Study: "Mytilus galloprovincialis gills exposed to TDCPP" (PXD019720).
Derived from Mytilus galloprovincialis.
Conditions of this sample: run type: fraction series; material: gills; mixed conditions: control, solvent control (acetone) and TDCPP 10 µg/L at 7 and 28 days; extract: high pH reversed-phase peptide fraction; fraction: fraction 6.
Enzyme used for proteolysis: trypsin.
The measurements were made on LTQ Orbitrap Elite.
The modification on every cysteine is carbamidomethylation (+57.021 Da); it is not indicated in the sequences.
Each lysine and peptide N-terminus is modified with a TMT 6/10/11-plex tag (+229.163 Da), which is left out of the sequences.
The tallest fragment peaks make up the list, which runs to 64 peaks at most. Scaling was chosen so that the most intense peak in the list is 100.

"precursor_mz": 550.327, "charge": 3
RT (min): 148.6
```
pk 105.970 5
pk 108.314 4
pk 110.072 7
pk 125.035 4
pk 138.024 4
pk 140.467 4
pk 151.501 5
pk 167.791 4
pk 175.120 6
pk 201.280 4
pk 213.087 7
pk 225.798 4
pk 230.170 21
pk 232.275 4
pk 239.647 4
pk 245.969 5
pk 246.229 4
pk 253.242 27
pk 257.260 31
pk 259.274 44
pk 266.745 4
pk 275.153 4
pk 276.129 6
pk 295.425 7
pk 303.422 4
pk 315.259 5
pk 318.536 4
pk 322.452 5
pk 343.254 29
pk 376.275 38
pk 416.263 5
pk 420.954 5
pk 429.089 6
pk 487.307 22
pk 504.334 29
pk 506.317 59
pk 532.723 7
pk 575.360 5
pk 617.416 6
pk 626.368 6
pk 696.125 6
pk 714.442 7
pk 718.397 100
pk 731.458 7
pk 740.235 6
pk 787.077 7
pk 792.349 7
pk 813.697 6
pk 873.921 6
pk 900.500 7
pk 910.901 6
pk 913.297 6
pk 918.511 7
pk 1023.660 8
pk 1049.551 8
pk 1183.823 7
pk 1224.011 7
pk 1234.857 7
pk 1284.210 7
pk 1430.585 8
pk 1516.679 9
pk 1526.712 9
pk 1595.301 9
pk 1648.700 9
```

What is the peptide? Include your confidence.
LYPDLSNLQK
Probability correct: 99%

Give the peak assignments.
b4 718.397
b2 506.317
y1 376.275
b1 343.254
y2 504.334
y2-NH3 487.307
tag ion 230.170
y4 731.458
int(PD) 213.087
b6 918.511
b6-H2O 900.500
y3 617.416
a1 315.259

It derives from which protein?
Copine C-terminal domain-containing protein (MGAL_10B024749, A0A8B6BPR3), residues 41 to 50.

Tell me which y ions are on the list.
y1, y2, y3 and y4.

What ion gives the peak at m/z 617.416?
Ion y3 is the peak at m/z 617.416: the last 3 residues (LQK), charge 1+.